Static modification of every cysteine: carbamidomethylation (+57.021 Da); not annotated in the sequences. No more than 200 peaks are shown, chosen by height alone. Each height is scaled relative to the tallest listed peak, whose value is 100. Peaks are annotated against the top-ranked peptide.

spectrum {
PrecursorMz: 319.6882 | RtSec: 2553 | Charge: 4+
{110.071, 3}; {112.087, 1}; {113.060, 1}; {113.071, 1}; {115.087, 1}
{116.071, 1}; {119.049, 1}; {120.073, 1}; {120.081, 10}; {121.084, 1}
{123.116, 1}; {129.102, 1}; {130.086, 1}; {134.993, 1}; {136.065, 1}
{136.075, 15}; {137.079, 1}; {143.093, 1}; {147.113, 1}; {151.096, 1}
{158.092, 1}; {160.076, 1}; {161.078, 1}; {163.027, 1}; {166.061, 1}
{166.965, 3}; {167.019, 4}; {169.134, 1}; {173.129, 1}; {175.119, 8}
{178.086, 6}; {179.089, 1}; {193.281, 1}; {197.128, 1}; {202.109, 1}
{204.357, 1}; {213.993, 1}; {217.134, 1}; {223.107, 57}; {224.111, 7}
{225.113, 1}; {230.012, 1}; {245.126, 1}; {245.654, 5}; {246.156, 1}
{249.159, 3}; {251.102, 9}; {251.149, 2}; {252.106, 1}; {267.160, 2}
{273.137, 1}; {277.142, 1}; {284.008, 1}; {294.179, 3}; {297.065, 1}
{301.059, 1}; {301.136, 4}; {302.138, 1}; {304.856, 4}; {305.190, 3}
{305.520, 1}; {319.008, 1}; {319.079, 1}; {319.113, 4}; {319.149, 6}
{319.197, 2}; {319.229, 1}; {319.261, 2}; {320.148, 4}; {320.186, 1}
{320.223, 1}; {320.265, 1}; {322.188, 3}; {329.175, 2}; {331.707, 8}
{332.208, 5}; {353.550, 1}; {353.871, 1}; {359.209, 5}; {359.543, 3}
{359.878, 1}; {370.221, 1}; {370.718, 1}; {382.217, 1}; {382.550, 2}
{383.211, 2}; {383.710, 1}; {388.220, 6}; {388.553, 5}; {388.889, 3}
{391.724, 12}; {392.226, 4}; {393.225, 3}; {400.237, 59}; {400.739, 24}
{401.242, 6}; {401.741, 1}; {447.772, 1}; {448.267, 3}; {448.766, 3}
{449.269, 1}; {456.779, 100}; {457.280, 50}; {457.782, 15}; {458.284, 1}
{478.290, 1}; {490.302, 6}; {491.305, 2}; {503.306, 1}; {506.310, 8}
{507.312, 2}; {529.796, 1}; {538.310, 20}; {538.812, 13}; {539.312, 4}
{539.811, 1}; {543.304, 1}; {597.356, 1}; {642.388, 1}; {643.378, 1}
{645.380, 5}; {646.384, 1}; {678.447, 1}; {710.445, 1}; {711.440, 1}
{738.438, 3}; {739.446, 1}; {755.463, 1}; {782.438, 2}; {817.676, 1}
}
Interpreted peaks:
175.12 → y1 +R
322.19 → y2 +F
506.31 → y4 +LA
331.71 → y5^2 +R
400.24 → y6^2 +H
267.16 → y6^3
456.78 → y7^2 +I
304.86 → y7^3
538.31 → y8^2 +Y
359.21 → y8^3
388.22 → y9^3 +S
158.09 → y1-NH3
645.38 → y5-NH3
782.44 → y6-NH3
391.72 → y6-NH3^2
448.27 → y7-NH3^2
529.80 → y8-NH3^2
173.13 → a2
223.11 → internal SY-CO
251.10 → internal SY
251.15 → internal IH
478.29 → internal HRLA
110.07 → H immonium
112.09 → R-NH3 immonium
120.08 → F immonium
136.08 → Y immonium
121.08 → F immonium iso1
137.08 → Y immonium iso1
224.11 → internal SY-CO iso1
225.11 → internal SY-CO iso2
252.11 → internal SY iso1
305.19 → y7^3 iso1
332.21 → y5^2 iso1
359.54 → y8^3 iso1
359.88 → y8^3 iso2
388.55 → y9^3 iso1
388.89 → y9^3 iso2
392.23 → y6-NH3^2 iso1
400.74 → y6^2 iso1
401.24 → y6^2 iso2
401.74 → y6^2 iso3
448.77 → y7-NH3^2 iso1
449.27 → y7-NH3^2 iso2
457.28 → y7^2 iso1
457.78 → y7^2 iso2
458.28 → y7^2 iso3
507.31 → y4 iso1
538.81 → y8^2 iso1
539.31 → y8^2 iso2
539.81 → y8^2 iso3
646.38 → y5-NH3 iso1
Best match: LSYIHRLAFR
Est. probability: 99%
Other candidates: none close
Calculated monoisotopic mass: 1274.7248 Da; Error: -0.8 ppm; Intensity explained: 82%; Protein's organism: Homo sapiens; Measured neutral mass: 1274.724 Da; Residues whose order the peaks leave open: L7-A8

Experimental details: Source species: Homo sapiens. Digestion was done with trypsin. The fragments were produced by HCD.